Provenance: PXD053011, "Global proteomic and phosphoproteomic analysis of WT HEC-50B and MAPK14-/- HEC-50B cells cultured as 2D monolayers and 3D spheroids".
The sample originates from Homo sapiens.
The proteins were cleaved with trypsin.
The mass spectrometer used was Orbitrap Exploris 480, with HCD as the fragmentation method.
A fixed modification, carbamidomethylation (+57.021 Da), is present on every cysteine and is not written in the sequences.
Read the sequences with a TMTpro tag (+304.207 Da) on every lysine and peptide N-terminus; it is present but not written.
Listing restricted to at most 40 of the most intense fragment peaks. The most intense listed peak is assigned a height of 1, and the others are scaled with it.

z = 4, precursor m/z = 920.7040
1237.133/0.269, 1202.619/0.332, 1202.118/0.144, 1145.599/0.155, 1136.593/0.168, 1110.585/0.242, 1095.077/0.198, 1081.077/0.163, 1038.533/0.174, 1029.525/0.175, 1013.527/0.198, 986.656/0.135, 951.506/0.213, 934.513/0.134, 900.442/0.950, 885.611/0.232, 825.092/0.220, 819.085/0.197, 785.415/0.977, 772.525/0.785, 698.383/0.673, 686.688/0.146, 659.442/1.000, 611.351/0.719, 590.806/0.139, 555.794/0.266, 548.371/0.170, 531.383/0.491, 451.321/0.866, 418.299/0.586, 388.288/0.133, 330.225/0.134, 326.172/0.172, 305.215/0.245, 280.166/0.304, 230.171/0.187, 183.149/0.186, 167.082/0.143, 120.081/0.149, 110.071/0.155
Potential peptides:
1) LLQLLTCSSDDRGHSSLTNS[Phospho]PLDSSCK (70%)
2) LLQLLTCSSDDRGHS[Phospho]SLTNSPLDSSCK (5%)
3) LLQLLTCS[Phospho]SDDRGHSSLTNSPLDSSCK (5%)
4) LLQLLTCSS[Phospho]DDRGHSSLTNSPLDSSCK (5%)
Same sequence; the site is what is uncertain.
Neutral mass: 3678.787 Da
What each peak is, taking the likeliest candidate: 110.071 = H immonium, 305.215 = cleaved tag, 326.172 = int PLD, 418.299 = b1, 451.321 = y1, 531.383 = b2, 555.794 = y7++, 611.351 = y2, 659.442 = b3, 698.383 = y3, 772.525 = b4, 785.415 = y4, 885.611 = b5, 900.442 = y5, 986.656 = b6, 1013.527 = y6, 1029.525 = b16-NH3++, 1110.585 = y7, 1136.593 = b18-NH3++, 1202.118 = b19++, 1202.619 = b19++ isotope